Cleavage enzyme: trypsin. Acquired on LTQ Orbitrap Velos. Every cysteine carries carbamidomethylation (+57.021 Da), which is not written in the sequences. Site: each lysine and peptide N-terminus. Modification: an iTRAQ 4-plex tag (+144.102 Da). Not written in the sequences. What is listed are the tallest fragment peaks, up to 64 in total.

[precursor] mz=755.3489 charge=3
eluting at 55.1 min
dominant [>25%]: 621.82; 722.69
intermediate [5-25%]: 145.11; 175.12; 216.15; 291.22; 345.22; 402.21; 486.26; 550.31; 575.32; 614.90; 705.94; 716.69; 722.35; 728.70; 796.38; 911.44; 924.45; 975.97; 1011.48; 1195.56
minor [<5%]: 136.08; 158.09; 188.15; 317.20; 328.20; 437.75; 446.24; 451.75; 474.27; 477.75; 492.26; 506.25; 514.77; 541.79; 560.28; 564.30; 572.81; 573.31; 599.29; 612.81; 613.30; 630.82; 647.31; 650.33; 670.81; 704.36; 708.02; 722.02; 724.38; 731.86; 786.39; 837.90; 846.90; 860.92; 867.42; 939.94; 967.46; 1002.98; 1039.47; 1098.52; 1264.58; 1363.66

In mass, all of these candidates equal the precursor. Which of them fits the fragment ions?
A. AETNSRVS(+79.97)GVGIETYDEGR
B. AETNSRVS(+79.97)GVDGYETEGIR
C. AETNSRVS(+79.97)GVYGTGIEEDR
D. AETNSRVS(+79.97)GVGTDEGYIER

The answer is AETNSRVS(+79.97)GVDGYETEGIR, option B.

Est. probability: 99%
Annotation:
136.08,imm. Y
145.11,whole tag
158.09,y1-NH3
175.12,y1
188.15,a1
216.15,b1
317.20,a2
328.20,y3-NH3
345.22,y3
402.21,b6^2+
446.24,b3
451.75,b7^2+
474.27,y4
486.26,b8-H3PO4^2+
514.77,b9-H3PO4^2+
560.28,b4
564.30,b10-H3PO4^2+
575.32,y5
621.82,b11-H3PO4^2+
647.31,b5
650.33,b12-H3PO4^2+
670.81,b11^2+
704.36,y6
722.69,p-H3PO4^3+
731.86,b13-H3PO4^2+
786.39,b6-NH3
796.38,b14-H3PO4^2+
846.90,b15-H3PO4^2+
860.92,y16-H3PO4^2+
867.42,y7
911.44,y17-H3PO4^2+
924.45,y8
939.94,b17-H3PO4^2+
975.97,y18-H3PO4^2+
1039.47,y9
1195.56,y11
1264.58,y12-H3PO4
1363.66,y13-H3PO4